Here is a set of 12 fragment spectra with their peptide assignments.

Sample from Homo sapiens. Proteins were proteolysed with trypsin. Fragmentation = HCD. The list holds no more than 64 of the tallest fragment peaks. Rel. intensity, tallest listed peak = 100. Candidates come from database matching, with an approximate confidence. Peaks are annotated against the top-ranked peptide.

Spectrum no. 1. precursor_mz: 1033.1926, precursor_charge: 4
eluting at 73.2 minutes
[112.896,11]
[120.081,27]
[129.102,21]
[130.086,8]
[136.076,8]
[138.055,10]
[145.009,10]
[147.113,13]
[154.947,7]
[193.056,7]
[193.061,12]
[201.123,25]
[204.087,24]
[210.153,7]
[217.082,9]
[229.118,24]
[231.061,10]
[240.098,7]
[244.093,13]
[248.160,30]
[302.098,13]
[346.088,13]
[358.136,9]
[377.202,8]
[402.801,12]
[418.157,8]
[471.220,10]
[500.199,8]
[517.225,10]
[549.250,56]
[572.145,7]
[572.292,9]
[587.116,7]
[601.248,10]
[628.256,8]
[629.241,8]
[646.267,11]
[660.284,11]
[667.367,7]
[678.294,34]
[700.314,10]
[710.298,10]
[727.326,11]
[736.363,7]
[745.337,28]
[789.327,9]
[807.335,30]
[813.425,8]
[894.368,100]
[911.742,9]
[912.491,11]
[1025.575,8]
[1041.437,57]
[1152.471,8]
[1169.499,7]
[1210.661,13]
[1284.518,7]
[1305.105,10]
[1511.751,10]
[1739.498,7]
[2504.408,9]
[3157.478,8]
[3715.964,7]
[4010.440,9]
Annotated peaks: F immonium 120.081, y1-H2O 129.102, y1-NH3 130.086, y1 147.113, a2 201.123, int(ES) 217.082, b2 229.118, int(DD) 231.061, int(EN) 244.093, y2 248.160, int(ADD) 302.098, int(DDD) 346.088, y3 377.202, int(SSEN) 418.157, y5 549.250, b6-H2O 628.256, b6-NH3 629.241, b6 646.267, y6-H2O 660.284, y6 678.294, b7-H2O 727.326, b7 745.337, y7-H2O 789.327, y7 807.335, y8 894.368, y9 1041.437, y10-NH3 1152.471, y10 1169.499, y11 1284.518
Candidate: VESSENVPSPTHPPVVINAADDDEDDDDQFSEEGDETK with an M+1 precursor (strong)
PTMs: none | Chemical formula: C170H254N44O76 | Theoretical neutral mass: 4127.7363 Da | Matched intensity: 65% | From protein: Zinc finger CCCH domain-containing protein 11A (ZC3H11A, O75152) | Protein positions: 141-178

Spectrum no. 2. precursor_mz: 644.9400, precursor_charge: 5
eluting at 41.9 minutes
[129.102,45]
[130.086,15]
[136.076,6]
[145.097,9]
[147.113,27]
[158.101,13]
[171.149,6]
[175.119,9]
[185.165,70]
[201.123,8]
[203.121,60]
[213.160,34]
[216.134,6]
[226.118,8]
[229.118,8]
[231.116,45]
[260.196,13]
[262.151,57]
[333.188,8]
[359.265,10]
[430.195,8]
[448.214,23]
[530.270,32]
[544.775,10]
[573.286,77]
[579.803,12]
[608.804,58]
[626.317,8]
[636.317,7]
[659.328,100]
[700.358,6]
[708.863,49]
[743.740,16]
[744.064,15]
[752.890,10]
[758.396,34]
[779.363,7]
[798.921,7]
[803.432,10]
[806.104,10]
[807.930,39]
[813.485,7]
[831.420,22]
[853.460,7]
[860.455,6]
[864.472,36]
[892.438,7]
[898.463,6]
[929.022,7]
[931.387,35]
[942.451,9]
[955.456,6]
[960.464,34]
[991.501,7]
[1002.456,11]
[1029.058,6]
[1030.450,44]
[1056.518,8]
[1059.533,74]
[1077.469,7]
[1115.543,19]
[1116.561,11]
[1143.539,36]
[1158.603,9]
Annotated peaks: Y immonium 136.076, y1 175.119, a2 185.165, int(VT) 201.123, b2 213.160, int(SK) 216.134, y2 262.151, int(ADKD) 430.195, y4 448.214, y9 2+ 544.775, y10 2+ 573.286, y11 2+ 608.804, y12 2+ 659.328, y13 2+ 708.863, y21 3+ 744.064, y14 2+ 758.396, y15-H2O 2+ 798.921, y23 3+ 806.104, y15 2+ 807.930, b16 2+ 853.460, y24 3+ 860.455, y16 2+ 864.472, b8 892.438, b9 991.501
Candidate: IVADKDYSVTAN[Deamidated]SKIVVVTAGVRQQEGESR (strong); IVADKDYSVTANSKIVVVTAGVRQQEGESR with an M+1 precursor (very weak)
The extra dalton could be deamidation or an isotope peak.
PTMs: deamidation on N12 | Chemical formula: C137H230N40O49 | Theoretical neutral mass: 3219.6735 Da | Matched intensity: 48% | From protein: L-lactate dehydrogenase B chain (LDHB, P07195) | Protein positions: 78-107

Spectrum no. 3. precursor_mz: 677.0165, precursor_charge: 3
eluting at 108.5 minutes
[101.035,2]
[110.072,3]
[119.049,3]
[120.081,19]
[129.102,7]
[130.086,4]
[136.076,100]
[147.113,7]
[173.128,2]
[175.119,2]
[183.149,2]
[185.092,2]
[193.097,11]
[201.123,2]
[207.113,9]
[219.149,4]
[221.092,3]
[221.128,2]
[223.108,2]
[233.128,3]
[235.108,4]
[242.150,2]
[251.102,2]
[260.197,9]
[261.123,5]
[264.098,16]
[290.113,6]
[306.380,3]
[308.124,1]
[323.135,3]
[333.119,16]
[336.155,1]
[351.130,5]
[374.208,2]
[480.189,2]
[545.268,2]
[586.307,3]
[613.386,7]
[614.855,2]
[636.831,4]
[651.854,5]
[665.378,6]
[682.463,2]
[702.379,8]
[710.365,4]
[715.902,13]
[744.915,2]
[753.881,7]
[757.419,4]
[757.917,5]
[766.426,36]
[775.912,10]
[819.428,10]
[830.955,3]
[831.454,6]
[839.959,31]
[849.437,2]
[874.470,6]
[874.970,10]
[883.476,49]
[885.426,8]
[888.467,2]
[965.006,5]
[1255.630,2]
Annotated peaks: b1 101.035, F immonium 120.081, y1-H2O 129.102, y1-NH3 130.086, Y immonium 136.076, y1 147.113, int(SF-CO) 207.113, int(YS-CO) 223.108, int(SF) 235.108, int(YS) 251.102, y2 260.197, b2 264.098, a3 323.135, b3-H2O 333.119, int(SFT) 336.155, b3 351.130, b4-H2O 480.189, y10 2+ 614.855, y11 2+ 665.378, y12 2+ 715.902, y13-H2O 2+ 757.419, y13-NH3 2+ 757.917, y13 2+ 766.426, y14-H2O 2+ 830.955, y14-NH3 2+ 831.454, y14 2+ 839.959, y15-H2O 2+ 874.470, y15-NH3 2+ 874.970, y15 2+ 883.476, b15 2+ 885.426, y16 2+ 965.006
Candidate: [Carbamyl]-GYSFTTTAEREIVRDIK (very strong)
PTMs: carbamylation on the N-terminus | Chemical formula: C88H141N25O30 | Theoretical neutral mass: 2028.0276 Da | Matched intensity: 75%

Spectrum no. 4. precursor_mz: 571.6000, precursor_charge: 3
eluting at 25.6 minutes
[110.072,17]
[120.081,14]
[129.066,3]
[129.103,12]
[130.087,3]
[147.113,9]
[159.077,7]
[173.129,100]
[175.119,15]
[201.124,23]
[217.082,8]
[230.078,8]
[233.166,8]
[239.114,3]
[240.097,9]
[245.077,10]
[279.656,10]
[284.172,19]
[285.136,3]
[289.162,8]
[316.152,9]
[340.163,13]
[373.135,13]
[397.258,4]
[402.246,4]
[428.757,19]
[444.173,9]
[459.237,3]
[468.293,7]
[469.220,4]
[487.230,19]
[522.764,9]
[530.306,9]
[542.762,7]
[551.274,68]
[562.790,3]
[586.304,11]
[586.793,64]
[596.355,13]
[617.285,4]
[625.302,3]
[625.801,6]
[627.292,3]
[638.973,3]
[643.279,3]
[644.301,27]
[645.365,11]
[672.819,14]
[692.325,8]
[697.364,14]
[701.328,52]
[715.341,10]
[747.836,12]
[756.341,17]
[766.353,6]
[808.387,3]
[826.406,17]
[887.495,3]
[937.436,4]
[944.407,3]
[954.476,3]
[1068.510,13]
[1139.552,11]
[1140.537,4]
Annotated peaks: H immonium 110.072, y1-H2O 129.103, y1-NH3 130.087, y1 147.113, a2 173.129, b2 201.124, y2 284.172, b3 316.152, int(DEQ) 373.135, y3 397.258, int(DEQA) 444.173, y4 468.293, y8-NH3 2+ 469.220, y11-H2O 2+ 625.302, y11-NH3 2+ 625.801, y6 697.364, y13-NH3 2+ 747.836, y13 2+ 756.341, y7-H2O 808.387, y7 826.406, y8-NH3 937.436, y8 954.476, y9 1068.510, y10 1139.552
Candidate: SLDEQANQENDALHK with an M+1 precursor (strong)
PTMs: none | Chemical formula: C69H110N22O29 | Theoretical neutral mass: 1710.7809 Da | Matched intensity: 40% | From protein: GTP-binding protein 10 (GTPBP10, A4D1E9) | Protein positions: 342-356

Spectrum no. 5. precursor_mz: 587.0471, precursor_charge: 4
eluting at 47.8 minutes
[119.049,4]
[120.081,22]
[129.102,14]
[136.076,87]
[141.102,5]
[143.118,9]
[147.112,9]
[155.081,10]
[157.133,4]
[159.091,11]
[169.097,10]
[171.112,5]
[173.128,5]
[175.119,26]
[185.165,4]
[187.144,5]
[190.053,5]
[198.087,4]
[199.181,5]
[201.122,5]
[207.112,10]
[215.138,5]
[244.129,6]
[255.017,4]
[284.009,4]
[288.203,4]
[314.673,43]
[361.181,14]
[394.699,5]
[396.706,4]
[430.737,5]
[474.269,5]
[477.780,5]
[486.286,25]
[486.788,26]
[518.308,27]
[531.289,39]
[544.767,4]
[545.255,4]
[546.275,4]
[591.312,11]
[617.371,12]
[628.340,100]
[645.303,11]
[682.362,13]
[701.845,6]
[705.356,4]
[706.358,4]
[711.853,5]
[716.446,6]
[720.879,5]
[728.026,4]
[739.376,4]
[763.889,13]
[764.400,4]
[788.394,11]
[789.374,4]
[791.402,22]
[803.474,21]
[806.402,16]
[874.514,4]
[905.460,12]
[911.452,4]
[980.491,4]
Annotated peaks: Y immonium 136.076, int(GI-CO) 143.118, int(PG) 155.081, int(GI) 171.112, int(TV-CO) 173.128, y1 175.119, int(TV) 201.122, b2 244.129, y6 2+ 314.673, y3 361.181, b7-H2O 2+ 394.699, y4 474.269, y5 531.289, b5 591.312, y6 628.340, b6 705.356, b7-H2O 788.394, b7-NH3 789.374, y7 791.402, b7 806.402, b8 905.460
Candidate: KDLYANTVLSGGSTM[Oxidation]YPGIADR (strong)
PTMs: oxidation on M15 | Chemical formula: C101H161N27O35S | Theoretical neutral mass: 2344.1369 Da | Matched intensity: 55% | From protein: Beta-actin-like protein 2 (ACTBL2, Q562R1) | Protein positions: 292-313

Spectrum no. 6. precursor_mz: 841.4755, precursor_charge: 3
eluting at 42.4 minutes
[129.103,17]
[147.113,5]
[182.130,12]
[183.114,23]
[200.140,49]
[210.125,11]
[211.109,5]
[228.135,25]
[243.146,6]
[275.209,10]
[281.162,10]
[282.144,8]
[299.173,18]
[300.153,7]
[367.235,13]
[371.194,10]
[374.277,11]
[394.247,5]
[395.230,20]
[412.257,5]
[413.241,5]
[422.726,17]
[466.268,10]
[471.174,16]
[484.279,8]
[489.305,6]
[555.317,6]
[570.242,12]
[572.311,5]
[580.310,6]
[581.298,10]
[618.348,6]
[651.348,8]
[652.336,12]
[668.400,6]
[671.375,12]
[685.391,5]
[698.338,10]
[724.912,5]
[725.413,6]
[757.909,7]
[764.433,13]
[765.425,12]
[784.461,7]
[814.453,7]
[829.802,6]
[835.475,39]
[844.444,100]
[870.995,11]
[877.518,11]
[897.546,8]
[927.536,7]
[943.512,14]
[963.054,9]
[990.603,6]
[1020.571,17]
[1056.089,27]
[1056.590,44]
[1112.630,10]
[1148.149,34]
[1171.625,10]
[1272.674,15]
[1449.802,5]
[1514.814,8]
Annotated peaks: y1-H2O 129.103, y1 147.113, a2 200.140, b2-H2O 210.125, b2-NH3 211.109, b2 228.135, int(NK) 243.146, y2 275.209, b3-H2O 281.162, b3-NH3 282.144, b3 299.173, int(ALAD) 371.194, y3 374.277, b4-H2O 394.247, b4-NH3 395.230, b4 412.257, int(DAIL) 413.241, y7 2+ 422.726, b5-NH3 466.268, int(PEED) 471.174, y4 489.305, int(PEEDV) 570.242, b6-H2O 580.310, b6-NH3 581.298, y5 618.348, b7-H2O 651.348, b7-NH3 652.336, int(PEEDVK) 698.338, b14-H2O 2+ 724.912, b14-H2O 2+ iso1 725.413, y13 2+ 757.909, b8-H2O 764.433, y14 2+ 814.453, precursor-H2O 3+ 835.475, y7 844.444, y15 2+ 870.995, b9-H2O 877.518, y16 2+ 927.536, y8 943.512, y17 2+ 963.054, b10-H2O 990.603, y18 2+ 1020.571, y19 2+ 1056.089, y9 1056.590, y20 2+ 1112.630, y21 2+ 1148.149, y10 1171.625, y11 1272.674, b14-NH3 1449.802, y13 1514.814
Candidate: QVALADAILINKTDLVPEEDVKK (very strong)
PTMs: none | Chemical formula: C112H192N28O37 | Theoretical neutral mass: 2521.4003 Da | Matched intensity: 85%

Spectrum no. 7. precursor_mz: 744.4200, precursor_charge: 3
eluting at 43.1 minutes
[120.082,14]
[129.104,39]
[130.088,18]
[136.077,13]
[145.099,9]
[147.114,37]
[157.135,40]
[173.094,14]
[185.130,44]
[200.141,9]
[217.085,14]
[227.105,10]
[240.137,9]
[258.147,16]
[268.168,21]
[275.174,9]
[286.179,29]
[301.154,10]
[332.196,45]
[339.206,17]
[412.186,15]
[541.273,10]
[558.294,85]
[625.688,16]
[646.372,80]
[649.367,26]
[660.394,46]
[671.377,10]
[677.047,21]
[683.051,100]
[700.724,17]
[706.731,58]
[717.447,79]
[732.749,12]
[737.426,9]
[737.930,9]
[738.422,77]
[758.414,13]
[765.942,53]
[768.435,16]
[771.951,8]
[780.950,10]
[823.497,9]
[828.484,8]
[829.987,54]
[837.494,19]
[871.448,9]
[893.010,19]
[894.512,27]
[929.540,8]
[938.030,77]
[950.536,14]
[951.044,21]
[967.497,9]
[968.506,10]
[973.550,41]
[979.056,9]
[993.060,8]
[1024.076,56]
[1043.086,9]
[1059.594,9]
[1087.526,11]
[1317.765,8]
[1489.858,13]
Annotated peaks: F immonium 120.082, y1-H2O 129.104, y1-NH3 130.088, int(AT-CO) 145.099, y1 147.114, a2 157.135, int(AT) 173.094, b2 185.130, int(SE) 217.085, int(PE) 227.105, y2-NH3 258.147, b3-H2O 268.168, y2 275.174, b3 286.179, y3 332.196, b4-H2O 339.206, int(PEGQ) 412.186, y5-NH3 541.273, y5 558.294, y18 3+ 649.367, y6 671.377, y19 3+ 683.051, y20 3+ 706.731, b14 2+ 737.426, b14 2+ iso1 737.930, precursor-H2O 3+ 738.422, b8 758.414, y14 2+ 765.942, b15-H2O 2+ 771.951, b15 2+ 780.950, b16-H2O 2+ 828.484, y15 2+ 829.987, b16 2+ 837.494, y16 2+ 894.512, y17 2+ 938.030, b18 2+ 950.536, b18 2+ iso1 951.044, y18 2+ 973.550, b19 2+ 979.056, y19 2+ 1024.076, b20 2+ 1043.086, y20 2+ 1059.594
Candidate: LATASEKGTVIRVFSIPEGQK (very strong)
PTMs: none | Chemical formula: C99H167N27O31 | Theoretical neutral mass: 2230.2321 Da | Matched intensity: 74% | From protein: WD repeat domain phosphoinositide-interacting protein 2 (WIPI2, Q9Y4P8) | Protein positions: 217-237

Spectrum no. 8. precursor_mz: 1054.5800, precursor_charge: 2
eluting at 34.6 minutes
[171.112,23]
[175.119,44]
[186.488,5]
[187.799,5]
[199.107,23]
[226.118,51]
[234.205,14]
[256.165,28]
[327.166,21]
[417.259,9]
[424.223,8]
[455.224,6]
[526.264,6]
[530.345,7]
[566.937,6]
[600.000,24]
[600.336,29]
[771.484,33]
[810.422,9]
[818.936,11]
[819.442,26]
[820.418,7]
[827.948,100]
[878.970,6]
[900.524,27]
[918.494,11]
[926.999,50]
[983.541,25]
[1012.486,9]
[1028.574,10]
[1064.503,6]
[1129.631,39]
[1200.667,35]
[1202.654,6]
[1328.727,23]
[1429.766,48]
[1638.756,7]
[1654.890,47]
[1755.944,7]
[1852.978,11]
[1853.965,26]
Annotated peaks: int(PT-CO) 171.112, y1 175.119, int(PT) 199.107, int(PQ) 226.118, b2 256.165, int(TPQ) 327.166, y3 417.259, int(PQTQ) 455.224, int(PQTQA) 526.264, y4 530.345, y7 771.484, y15-H2O 2+ 818.936, y15-NH3 2+ 819.442, y15 2+ 827.948, y8 900.524, y17-NH3 2+ 918.494, y17 2+ 926.999, y18 2+ 983.541, y9 1028.574, y10 1129.631, y11 1200.667, y12 1328.727, y13 1429.766, y15 1654.890, y16 1755.944, y17 1852.978
Candidate: [Carbamyl]-VLPTPQTQATQEGALLNKR (very strong)
PTMs: carbamylation on the N-terminus | Chemical formula: C90H154N28O30 | Theoretical neutral mass: 2107.1386 Da | Matched intensity: 81% | From protein: Protein 4.2 (EPB42, P16452) | Protein positions: 227-245

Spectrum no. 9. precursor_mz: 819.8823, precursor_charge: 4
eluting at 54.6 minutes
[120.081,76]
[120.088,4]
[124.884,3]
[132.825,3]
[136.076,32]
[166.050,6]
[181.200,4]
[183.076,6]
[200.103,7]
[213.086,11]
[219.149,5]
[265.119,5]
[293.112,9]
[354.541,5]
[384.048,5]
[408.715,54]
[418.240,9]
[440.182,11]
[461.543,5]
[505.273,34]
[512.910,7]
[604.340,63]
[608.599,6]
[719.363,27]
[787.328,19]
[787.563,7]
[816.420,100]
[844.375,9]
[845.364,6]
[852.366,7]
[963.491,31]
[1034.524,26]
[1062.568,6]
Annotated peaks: F immonium 120.081, Y immonium 136.076, b2-NH3 183.076, b2 200.103, int(PD) 213.086, int(YE-CO) 265.119, int(YE) 293.112, y8 2+ 408.715, y4 418.240, int(YEF) 440.182, y5 505.273, y6 604.340, y7 719.363, b15-H2O 2+ 787.328, y8 816.420, b16-NH3 2+ 844.375, y9 963.491, y10 1034.524
Candidate: AQTFSGHEDALDDFGIYEFVAFPDVSGVSR (strong)
PTMs: none | Chemical formula: C148H210N36O49 | Theoretical neutral mass: 3275.5047 Da | Matched intensity: 87% | From protein: HEPACAM family member 2 (HEPACAM2, A8MVW5) | Protein positions: 396-425

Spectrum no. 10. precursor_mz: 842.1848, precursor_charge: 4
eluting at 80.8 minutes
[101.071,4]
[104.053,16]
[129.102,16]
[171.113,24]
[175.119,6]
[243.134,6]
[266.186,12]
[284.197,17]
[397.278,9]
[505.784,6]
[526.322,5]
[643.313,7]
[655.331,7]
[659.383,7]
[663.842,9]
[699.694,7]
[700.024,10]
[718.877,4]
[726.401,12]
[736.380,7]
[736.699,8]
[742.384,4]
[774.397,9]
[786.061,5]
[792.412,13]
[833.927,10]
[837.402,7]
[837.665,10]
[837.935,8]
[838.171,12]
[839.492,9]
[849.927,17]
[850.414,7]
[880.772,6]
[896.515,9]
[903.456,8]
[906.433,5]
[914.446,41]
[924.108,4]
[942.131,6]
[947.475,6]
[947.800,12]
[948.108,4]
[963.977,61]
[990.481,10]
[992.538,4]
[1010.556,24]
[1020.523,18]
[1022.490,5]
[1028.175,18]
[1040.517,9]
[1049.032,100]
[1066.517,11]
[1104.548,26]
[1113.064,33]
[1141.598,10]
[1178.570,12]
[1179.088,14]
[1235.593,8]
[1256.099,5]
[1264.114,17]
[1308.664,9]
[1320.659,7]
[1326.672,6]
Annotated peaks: Q immonium 101.071, M immonium 104.053, int(LG) 171.113, y1 175.119, int(LE) 243.134, b2-H2O 266.186, b2 284.197, b3 397.278, b9 2+ 505.784, b4 526.322, b12-NH3 2+ 655.331, y5 659.383, b12 2+ 663.842, y17 3+ 699.694, y17 3+ iso1 700.024, y11 2+ 718.877, b6 726.401, y18 3+ 742.384, y6 774.397, y19 3+ 786.061, y12 2+ 792.412, precursor-H2O 4+ 837.665, precursor-NH3 4+ 837.935, b7 839.492, y13 2+ 849.927, y22 3+ 880.772, b8 896.515, y7 903.456, y14 2+ 914.446, y24 3+ 947.475, y15 2+ 963.977, y25 3+ 990.481, b9-H2O 992.538, b9 1010.556, y16 2+ 1020.523, y26 3+ 1028.175, y17-NH3 2+ 1040.517, y17 2+ 1049.032, y8 1066.517, y18-NH3 2+ 1104.548, y18 2+ 1113.064, b10 1141.598, y19 2+ 1178.570, y20 2+ 1235.593, y21 2+ 1264.114, y10 1308.664, y22 2+ 1320.659, b12 1326.672
Candidate: [Acetyl]-LKLEAELGNMQGLVEDFKNKYEDEINKR (very strong)
PTMs: acetylation on the N-terminus | Chemical formula: C147H237N39O49S | Theoretical neutral mass: 3364.6973 Da | Matched intensity: 84% | From protein: Keratin, type II cytoskeletal 8 (KRT8, P05787) | Protein positions: 159-186

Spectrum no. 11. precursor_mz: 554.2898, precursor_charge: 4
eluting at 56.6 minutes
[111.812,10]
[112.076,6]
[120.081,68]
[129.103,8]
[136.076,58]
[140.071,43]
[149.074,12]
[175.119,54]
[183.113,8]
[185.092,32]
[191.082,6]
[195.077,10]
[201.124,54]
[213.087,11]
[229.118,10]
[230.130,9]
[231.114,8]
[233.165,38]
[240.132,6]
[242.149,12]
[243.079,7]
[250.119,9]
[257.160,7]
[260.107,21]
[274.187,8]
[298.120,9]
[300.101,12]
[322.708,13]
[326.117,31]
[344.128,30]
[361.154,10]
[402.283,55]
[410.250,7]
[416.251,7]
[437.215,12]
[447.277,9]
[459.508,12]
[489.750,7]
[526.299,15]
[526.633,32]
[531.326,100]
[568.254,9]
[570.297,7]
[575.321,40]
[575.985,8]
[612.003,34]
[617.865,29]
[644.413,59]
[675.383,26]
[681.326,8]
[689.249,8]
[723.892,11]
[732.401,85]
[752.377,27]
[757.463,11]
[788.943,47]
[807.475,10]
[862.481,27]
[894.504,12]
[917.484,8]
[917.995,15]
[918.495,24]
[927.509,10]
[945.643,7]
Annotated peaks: F immonium 120.081, Y immonium 136.076, y1 175.119, b2-H2O 213.087, y2-NH3 257.160, int(MQ) 260.107, y2 274.187, y5 2+ 322.708, b3-H2O 344.128, int(TMQ) 361.154, y3 402.283, y13 3+ 526.299, y13 3+ iso1 526.633, y4 531.326, y14 3+ 575.321, y10 2+ 617.865, y5 644.413, y11 2+ 675.383, y12-NH3 2+ 723.892, y12 2+ 732.401, y13 2+ 788.943, y6 807.475, y14 2+ 862.481, y7 894.504, y15-NH3 2+ 917.995, y15-NH3 2+ iso1 918.495
Candidate: ETMQFLNDRLASYLEKVR with an M+1 precursor (strong)
PTMs: none | Chemical formula: C97H157N27O30S | Theoretical neutral mass: 2212.1310 Da | Matched intensity: 62%

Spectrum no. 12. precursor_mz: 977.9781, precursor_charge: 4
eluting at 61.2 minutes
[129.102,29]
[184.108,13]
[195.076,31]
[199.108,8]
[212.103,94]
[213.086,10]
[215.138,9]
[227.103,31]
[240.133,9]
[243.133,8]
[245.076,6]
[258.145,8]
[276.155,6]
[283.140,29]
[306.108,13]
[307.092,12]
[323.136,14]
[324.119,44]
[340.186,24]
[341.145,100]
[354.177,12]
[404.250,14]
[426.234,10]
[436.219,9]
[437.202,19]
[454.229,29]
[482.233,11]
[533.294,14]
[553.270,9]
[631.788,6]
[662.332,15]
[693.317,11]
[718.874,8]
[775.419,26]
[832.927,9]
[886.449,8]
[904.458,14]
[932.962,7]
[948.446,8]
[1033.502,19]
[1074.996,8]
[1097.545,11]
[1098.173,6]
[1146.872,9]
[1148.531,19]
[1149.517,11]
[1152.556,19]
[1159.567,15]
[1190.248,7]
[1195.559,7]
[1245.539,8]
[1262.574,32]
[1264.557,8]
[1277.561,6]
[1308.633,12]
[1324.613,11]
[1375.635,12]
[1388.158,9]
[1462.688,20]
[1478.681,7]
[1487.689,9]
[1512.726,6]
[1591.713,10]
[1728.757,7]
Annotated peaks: y1-H2O 129.102, a2 184.108, b2-NH3 195.076, int(PE-CO) 199.108, b2 212.103, int(EL-CO) 215.138, int(PE) 227.103, int(EL) 243.133, int(DE) 245.076, y2-H2O 258.145, y2 276.155, int(PNA) 283.140, b3-H2O 323.136, b3-NH3 324.119, int(PEL) 340.186, b3 341.145, int(PNAA) 354.177, y3 404.250, a4 426.234, b4-H2O 436.219, b4-NH3 437.202, b4 454.229, int(PNAAQ) 482.233, y4 533.294, int(PNAAQA) 553.270, y10 2+ 631.788, y5 662.332, y6 775.419, y7-H2O 886.449, y7 904.458, y8 1033.502, y9 1148.531, y30 3+ 1152.556, y31 3+ 1190.248, y10-NH3 1245.539, y10 1262.574, y23 2+ 1388.158, y12 1462.688, y13 1591.713
Candidate: NPELPNAAQAQKEEQLKIDEAESLNDEELEEKEK (strong)
PTMs: none | Chemical formula: C164H266N44O66 | Theoretical neutral mass: 3907.8811 Da | Matched intensity: 77% | From protein: SWI/SNF-related matrix-associated actin-dependent regulator of chromatin subfamily A member 5 (SMARCA5, O60264) | Protein positions: 803-836